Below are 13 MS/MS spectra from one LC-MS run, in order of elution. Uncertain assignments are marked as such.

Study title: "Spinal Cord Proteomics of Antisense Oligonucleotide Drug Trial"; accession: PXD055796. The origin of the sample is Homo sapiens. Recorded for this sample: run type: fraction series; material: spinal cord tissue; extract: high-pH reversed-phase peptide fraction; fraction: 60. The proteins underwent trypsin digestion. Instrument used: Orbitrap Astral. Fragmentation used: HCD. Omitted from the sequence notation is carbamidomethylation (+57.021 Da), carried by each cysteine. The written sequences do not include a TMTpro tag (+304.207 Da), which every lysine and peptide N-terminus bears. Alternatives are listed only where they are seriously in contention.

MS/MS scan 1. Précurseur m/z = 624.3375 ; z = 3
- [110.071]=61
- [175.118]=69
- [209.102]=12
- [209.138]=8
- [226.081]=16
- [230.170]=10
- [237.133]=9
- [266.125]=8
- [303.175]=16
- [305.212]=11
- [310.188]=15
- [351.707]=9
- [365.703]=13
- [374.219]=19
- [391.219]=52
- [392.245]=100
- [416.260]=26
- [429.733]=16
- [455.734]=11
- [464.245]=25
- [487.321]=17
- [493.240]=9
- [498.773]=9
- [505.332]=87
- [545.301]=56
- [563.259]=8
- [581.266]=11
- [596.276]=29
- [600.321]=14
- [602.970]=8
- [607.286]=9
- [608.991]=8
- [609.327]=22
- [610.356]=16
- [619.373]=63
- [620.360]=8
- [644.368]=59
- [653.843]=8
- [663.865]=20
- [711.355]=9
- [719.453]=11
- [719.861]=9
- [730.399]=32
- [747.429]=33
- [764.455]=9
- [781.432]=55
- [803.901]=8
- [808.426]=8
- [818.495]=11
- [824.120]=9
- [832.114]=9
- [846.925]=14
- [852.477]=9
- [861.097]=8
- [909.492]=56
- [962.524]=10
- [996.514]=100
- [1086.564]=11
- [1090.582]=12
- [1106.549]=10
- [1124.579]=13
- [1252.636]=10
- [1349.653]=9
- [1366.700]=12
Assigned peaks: 110.071 = imm(H), 175.118 = y1, 209.102 = int. AH, 209.138 = int. HV-CO, 237.133 = int. HV, 266.125 = int. GAH, 303.175 = y2, 305.212 = whole tag, 391.219 = y6 2+, 392.245 = b1, 416.260 = y3, 487.321 = b2-H2O, 498.773 = y9 2+, 505.332 = b2, 545.301 = y4, 619.373 = b3, 644.368 = y5, 663.865 = b10 2+, 719.861 = b11-NH3 2+, 730.399 = b4-NH3, 747.429 = b4, 781.432 = y6, 852.477 = y7, 909.492 = y8, 962.524 = b6, 996.514 = y9, 1090.582 = b8, 1124.579 = y10, 1252.636 = y11, 1349.653 = y12-NH3, 1366.700 = y12
First choice: SINQQSGAHVELQR (0.99)
Modifications: only the fixed ones
Elemental formula: C72[13C]7H132N24[15N]2O26
Protein match: Far upstream element-binding protein 3 (FUBP3, Q96I24)

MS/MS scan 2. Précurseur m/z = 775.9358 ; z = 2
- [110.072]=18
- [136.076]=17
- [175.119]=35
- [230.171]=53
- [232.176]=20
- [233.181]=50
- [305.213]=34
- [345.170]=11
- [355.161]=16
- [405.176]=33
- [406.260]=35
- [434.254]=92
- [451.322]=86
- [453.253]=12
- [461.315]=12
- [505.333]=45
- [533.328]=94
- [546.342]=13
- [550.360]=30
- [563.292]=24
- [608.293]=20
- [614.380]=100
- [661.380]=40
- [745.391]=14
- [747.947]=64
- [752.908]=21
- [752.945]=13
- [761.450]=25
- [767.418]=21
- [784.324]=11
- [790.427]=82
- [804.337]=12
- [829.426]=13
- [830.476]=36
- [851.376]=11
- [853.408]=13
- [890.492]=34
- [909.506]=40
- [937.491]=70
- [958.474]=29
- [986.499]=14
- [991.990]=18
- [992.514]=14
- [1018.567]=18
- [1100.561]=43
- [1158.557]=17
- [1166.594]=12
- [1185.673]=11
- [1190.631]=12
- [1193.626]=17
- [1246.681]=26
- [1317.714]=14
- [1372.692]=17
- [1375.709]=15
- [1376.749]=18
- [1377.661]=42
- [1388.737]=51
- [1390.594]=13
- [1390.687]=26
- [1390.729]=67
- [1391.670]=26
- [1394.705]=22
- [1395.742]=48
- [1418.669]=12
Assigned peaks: 136.076 = imm(Y), 305.213 = whole tag, 405.176 = int. QEF, 406.260 = a1, 434.254 = b1, 451.322 = y1, 505.333 = a2, 533.328 = b2, 614.380 = y2, 661.380 = b3, 761.450 = y3, 767.418 = precursor-NH3 2+, 790.427 = b4, 890.492 = y4, 937.491 = b5, 1018.567 = y5, 1100.561 = b6
First choice: EVQEFYK (0.99)
Modifications: only the fixed ones
Elemental formula: C60[13C]14H113N11[15N]4O20
Protein match: CD9 antigen (CD9, P21926)

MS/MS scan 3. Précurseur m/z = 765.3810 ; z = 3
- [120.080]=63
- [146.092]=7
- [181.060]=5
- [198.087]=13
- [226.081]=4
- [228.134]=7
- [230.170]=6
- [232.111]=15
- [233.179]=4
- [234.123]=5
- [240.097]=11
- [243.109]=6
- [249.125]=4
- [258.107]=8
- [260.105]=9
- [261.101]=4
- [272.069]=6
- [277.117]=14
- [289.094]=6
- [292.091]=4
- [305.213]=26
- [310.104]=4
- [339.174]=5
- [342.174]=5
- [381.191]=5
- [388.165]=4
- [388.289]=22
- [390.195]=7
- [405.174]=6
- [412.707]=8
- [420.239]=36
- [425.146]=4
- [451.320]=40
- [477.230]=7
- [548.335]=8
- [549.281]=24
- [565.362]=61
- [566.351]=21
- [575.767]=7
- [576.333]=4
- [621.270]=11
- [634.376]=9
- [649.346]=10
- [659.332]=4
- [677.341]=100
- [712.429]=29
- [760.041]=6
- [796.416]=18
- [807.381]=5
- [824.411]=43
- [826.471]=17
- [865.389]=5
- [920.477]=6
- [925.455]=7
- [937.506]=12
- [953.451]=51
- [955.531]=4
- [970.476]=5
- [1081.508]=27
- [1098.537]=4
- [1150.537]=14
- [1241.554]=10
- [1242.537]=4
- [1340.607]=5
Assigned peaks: 120.080 = imm(F), 228.134 = int. VQ, 232.111 = int. CV-CO, 240.097 = int. EQ-H2O, 243.109 = int. QN, 249.125 = int. FE-CO, 258.107 = int. EQ, 260.105 = int. CV, 261.101 = int. QC-CO, 277.117 = int. FE, 289.094 = int. QC, 305.213 = whole tag, 342.174 = int. VQN, 388.165 = int. QCV, 405.174 = int. EQF, 420.239 = b1, 451.320 = y1, 548.335 = y2-NH3, 549.281 = b2, 565.362 = y2, 649.346 = a3, 659.332 = b3-H2O, 677.341 = b3, 712.429 = y3, 796.416 = a4, 807.381 = b4-NH3, 824.411 = b4, 826.471 = y4, 925.455 = a5, 937.506 = y5-NH3, 953.451 = b5, 1081.508 = b6, 1340.607 = b8
First choice: DEQFEQCVQNFNK (0.99)
Modifications: only the fixed ones
Elemental formula: C87[13C]14H154N22[15N]4O32S
Protein match: Myc box-dependent-interacting protein 1 (BIN1, O00499)

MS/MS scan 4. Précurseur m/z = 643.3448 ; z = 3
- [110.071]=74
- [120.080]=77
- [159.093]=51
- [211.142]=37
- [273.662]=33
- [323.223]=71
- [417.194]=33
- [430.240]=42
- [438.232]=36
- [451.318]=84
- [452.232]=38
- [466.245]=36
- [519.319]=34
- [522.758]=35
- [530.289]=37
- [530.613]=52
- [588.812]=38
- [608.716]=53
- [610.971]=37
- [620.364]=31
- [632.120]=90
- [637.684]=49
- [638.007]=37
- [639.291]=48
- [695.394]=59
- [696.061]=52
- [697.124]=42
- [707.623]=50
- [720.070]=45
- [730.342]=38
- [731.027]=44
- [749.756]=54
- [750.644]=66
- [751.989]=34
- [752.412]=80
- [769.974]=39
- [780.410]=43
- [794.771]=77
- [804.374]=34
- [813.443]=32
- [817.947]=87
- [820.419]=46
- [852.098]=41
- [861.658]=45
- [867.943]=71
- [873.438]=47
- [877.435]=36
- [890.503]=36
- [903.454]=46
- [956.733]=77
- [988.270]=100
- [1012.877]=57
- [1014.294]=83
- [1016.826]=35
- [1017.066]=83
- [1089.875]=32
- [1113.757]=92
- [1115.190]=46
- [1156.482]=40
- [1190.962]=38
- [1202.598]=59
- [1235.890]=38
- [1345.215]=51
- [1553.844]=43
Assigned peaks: 159.093 = imm(W), 451.318 = y1, 519.319 = b2, 695.394 = y3, 752.412 = y4, 820.419 = b4, 890.503 = y6-H2O, 903.454 = b5-H2O
First choice: DVWDTVGVGDEK (0.90)
Modifications: only the fixed ones
Elemental formula: C73[13C]14H136N16[15N]4O28
Protein match: Isoform 3 of Kinesin-like protein KIF1B (KIF1B, O60333-3)

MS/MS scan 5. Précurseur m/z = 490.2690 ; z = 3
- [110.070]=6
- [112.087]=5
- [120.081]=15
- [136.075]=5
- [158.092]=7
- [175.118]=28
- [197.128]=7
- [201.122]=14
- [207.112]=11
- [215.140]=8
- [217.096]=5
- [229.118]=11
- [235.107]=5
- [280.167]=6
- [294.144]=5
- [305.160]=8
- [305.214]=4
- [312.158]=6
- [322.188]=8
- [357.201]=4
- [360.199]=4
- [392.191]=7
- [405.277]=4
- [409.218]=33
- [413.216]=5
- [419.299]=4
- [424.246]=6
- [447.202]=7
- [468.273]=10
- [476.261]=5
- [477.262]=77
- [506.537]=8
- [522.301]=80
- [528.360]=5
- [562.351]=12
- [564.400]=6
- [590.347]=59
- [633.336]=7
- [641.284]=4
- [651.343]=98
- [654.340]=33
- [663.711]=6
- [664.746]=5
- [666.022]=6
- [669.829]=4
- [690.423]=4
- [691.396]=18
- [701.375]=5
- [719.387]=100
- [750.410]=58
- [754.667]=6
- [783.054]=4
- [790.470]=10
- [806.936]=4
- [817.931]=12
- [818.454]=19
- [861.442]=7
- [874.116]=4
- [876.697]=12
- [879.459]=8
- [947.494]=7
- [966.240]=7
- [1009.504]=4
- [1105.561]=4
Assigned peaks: 112.087 = imm(R-NH3), 120.081 = imm(F), 158.092 = y1-NH3, 175.118 = y1, 201.122 = int. LS, 207.112 = int. SF-CO, 217.096 = int. SF-H2O, 229.118 = int. DL, 235.107 = int. SF, 305.160 = y2-NH3, 305.214 = whole tag, 322.188 = y2, 392.191 = y3-NH3, 409.218 = y3, 477.262 = b2, 522.301 = y4, 562.351 = a3, 590.347 = b3, 633.336 = y5-H2O, 651.343 = y5, 691.396 = a4, 701.375 = b4-H2O, 719.387 = b4, 750.410 = y6, 818.454 = b5, 861.442 = y7-H2O, 879.459 = y7, 947.494 = b6
First choice: GDLEVELSFR (0.99)
Modifications: only the fixed ones
Elemental formula: C59[13C]7H106N14[15N]2O21
Protein match: Vinexin (SORBS3, O60504)

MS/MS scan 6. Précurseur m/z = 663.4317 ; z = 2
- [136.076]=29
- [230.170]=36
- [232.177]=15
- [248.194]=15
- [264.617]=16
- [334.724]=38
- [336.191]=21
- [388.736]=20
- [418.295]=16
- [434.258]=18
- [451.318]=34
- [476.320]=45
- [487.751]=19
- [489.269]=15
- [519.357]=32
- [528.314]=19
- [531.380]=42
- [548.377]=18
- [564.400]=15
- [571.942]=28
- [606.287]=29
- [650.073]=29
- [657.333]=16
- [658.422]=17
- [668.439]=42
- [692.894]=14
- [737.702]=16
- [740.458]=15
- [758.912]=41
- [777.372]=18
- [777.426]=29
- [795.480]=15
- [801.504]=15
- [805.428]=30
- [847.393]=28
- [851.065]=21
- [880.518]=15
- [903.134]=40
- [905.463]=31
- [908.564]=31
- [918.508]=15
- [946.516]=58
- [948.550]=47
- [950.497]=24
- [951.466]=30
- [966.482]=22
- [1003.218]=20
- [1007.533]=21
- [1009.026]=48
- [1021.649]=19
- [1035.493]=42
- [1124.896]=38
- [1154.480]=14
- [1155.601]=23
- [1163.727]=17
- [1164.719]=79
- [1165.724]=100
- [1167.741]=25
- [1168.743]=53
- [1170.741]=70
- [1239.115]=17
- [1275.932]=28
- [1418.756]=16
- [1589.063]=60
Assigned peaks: 418.295 = b1, 476.320 = b6 2+, 528.314 = y5-NH3, 531.380 = b2, 658.422 = y6, 668.439 = b3, 795.480 = y7, 908.564 = y8
First choice: ILHILGSIR (0.90)
Modifications: only the fixed ones
Elemental formula: C55[13C]7H109N15[15N]2O14
Protein match: Actin-related protein 10 (ACTR10, Q9NZ32)

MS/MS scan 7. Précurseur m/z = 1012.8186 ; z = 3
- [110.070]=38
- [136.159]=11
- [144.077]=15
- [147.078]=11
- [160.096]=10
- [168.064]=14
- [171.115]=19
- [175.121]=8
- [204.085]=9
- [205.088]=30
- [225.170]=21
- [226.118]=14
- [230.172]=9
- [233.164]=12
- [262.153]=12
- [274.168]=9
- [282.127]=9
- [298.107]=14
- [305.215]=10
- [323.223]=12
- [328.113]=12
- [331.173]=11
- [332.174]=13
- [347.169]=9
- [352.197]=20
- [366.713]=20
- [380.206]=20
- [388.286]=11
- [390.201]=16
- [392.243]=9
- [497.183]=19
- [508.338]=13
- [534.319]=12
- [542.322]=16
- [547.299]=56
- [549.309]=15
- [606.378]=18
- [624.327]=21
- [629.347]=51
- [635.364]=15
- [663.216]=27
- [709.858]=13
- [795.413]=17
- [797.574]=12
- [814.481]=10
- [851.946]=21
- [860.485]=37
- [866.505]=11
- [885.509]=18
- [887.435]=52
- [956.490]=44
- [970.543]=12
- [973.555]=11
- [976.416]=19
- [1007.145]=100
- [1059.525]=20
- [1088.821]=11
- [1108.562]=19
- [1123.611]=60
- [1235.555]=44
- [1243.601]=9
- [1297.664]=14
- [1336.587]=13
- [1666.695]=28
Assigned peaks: 110.070 = imm(H), 175.121 = y1, 262.153 = y2, 305.215 = whole tag, 534.319 = b2, 547.299 = b7-NH3 2+, 629.347 = b8 2+, 635.364 = b3, 860.485 = b5, 973.555 = b6, 1007.145 = precursor-NH3 3+, 1666.695 = y15
First choice: TQTPQLHFLDTDDEVSPTSWGDSR (0.90)
Modifications: only the fixed ones
Elemental formula: C125[13C]7H199N33[15N]2O47
Protein match: Telomerase-binding protein EST1A (SMG6, Q86US8)

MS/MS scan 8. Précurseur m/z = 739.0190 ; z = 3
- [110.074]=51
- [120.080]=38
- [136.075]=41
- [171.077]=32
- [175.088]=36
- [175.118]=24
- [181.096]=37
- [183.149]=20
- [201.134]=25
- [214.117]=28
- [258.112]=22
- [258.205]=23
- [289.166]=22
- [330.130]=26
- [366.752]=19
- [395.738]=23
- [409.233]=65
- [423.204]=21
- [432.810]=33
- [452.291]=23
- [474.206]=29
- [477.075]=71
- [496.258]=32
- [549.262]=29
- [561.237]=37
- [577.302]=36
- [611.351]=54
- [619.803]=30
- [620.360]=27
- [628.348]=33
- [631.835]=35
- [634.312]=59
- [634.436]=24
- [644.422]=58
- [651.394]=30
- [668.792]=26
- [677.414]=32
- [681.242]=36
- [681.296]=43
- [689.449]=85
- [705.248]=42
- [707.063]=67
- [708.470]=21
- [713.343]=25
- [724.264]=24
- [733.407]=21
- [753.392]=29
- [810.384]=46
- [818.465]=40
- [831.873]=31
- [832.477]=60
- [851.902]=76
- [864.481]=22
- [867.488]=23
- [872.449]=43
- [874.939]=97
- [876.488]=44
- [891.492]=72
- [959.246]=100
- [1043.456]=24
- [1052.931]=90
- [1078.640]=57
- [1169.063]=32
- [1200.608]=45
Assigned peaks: no assignments
First choice: unknown

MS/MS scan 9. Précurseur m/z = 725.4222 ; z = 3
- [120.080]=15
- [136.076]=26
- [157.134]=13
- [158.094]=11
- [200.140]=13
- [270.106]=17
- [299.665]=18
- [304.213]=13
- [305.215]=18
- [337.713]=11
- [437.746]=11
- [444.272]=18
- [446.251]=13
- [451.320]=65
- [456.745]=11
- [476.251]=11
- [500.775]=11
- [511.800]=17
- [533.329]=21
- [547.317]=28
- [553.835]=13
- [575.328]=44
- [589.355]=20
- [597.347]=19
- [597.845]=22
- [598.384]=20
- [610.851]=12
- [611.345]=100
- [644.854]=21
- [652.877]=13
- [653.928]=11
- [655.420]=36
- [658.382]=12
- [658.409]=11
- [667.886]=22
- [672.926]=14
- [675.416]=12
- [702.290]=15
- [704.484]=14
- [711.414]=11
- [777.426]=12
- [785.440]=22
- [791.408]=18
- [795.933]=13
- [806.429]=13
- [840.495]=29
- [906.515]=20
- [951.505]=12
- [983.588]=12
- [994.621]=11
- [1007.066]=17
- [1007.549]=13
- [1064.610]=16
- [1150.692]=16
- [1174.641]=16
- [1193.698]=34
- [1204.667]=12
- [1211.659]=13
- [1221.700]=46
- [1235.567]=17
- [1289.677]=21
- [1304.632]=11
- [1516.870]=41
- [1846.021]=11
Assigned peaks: no assignments
First choice: none found

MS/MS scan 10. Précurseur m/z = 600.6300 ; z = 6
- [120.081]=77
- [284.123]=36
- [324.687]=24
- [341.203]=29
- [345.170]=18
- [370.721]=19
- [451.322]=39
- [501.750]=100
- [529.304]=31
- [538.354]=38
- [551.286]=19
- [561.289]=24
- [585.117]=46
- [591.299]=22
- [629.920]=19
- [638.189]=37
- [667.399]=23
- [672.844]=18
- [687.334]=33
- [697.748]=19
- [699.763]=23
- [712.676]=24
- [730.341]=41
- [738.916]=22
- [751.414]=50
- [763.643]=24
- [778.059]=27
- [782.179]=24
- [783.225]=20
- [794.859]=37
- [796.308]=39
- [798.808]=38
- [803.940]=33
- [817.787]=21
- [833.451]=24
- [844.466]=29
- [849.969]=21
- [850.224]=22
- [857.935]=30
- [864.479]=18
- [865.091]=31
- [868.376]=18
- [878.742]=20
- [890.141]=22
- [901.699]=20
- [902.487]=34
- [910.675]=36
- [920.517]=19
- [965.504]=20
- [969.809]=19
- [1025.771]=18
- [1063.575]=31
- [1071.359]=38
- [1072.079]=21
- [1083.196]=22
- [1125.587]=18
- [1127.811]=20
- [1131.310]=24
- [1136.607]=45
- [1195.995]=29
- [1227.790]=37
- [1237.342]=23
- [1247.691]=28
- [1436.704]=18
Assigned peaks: 120.081 = imm(F), 284.123 = int. PAD, 345.170 = b3 2+, 451.322 = y1, 501.750 = b6 2+, 529.304 = b2, 538.354 = y2, 551.286 = b7 2+, 667.399 = y3, 730.341 = b10 2+, 794.859 = b11 2+, 868.376 = b12 2+
First choice: SHCIAEVENDEM[Oxidation]PADLPSLAADFVESK (0.90)
Modifications: oxidation on M12
Elemental formula: C142[13C]14H246N34[15N]4O54S2
Protein match: Albumin (ALB, P02768)

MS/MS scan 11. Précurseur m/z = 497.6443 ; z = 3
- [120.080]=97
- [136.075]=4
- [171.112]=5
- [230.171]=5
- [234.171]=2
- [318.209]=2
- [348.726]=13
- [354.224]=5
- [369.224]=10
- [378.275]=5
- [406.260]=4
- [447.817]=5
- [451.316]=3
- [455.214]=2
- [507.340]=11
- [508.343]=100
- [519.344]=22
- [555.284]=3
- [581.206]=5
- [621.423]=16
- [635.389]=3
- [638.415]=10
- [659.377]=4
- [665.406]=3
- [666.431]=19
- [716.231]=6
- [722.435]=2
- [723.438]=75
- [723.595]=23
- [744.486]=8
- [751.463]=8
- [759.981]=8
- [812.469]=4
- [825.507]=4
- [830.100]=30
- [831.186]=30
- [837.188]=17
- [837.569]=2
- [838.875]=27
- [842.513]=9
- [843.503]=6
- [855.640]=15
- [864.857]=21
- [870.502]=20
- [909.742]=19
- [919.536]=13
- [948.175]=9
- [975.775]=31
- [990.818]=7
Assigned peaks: 120.080 = imm(F), 171.112 = int. LG, 406.260 = b1, 451.316 = y1, 508.343 = y2, 519.344 = b2, 621.423 = y3, 638.415 = a3, 723.438 = b4, 751.463 = y4-NH3, 825.507 = y5, 870.502 = b5
First choice: TLFGFLGK (0.99)
Modifications: only the fixed ones
Elemental formula: C60[13C]14H117N11[15N]4O16
Protein match: Serine/arginine-rich splicing factor 11 (SRSF11, Q05519)

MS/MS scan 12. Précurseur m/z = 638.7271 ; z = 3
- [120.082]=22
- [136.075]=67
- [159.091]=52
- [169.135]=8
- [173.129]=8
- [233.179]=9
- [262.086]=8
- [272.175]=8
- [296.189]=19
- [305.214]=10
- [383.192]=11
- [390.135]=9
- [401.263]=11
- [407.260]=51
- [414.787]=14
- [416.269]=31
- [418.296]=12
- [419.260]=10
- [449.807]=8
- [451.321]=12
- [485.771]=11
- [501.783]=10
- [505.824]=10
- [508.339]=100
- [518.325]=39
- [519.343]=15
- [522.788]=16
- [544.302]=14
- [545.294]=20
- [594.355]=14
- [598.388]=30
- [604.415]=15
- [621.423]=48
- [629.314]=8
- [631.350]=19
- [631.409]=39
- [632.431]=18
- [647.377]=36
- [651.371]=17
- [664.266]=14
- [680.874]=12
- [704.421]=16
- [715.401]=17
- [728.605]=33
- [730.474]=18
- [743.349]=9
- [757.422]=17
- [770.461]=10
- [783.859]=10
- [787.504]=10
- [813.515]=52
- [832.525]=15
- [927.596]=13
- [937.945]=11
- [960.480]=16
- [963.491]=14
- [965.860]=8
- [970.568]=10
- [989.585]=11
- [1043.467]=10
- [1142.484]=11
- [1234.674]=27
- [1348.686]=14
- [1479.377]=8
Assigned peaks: 136.075 = imm(Y), 159.091 = imm(W), 305.214 = whole tag, 419.260 = b1, 451.321 = y1, 508.339 = y2, 518.325 = b2, 621.423 = y3, 631.409 = b3, 730.474 = b4, 813.515 = b5-H2O, 927.596 = b6-NH3, 970.568 = y5
First choice: NVLVTIYWLGK (0.99)
Modifications: only the fixed ones
Elemental formula: C80[13C]14H150N16[15N]4O21
Protein match: LIM and calponin homology domains-containing protein 1 (LIMCH1, Q9UPQ0)

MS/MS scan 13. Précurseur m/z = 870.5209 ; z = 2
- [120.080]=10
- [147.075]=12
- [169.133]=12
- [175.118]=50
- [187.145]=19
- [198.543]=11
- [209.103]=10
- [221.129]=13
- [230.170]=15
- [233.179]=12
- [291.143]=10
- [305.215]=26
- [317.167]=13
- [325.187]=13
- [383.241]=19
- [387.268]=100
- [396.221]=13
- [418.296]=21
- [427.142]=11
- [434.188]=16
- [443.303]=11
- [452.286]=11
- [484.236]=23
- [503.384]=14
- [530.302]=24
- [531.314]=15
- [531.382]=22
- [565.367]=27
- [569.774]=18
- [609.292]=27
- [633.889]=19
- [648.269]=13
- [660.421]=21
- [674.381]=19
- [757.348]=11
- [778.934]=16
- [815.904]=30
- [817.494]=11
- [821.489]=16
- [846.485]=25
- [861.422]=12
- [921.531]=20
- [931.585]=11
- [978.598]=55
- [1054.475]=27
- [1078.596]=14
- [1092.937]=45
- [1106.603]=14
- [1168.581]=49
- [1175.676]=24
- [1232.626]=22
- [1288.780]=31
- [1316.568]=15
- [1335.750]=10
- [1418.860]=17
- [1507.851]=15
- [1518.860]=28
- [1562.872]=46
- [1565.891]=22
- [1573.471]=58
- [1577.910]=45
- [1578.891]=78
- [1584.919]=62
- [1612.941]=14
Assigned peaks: 120.080 = imm(F), 175.118 = y1, 305.215 = whole tag, 387.268 = y3, 452.286 = b1, 565.367 = b2, 978.598 = b6, 1175.676 = y10, 1288.780 = y11, 1335.750 = b9-H2O
First choice: FLLSNVLFDVLR (0.90)
Modifications: only the fixed ones
Elemental formula: C77[13C]7H135N17[15N]2O20
Protein match: E3 ubiquitin-protein ligase RNF123 (RNF123, Q5XPI4)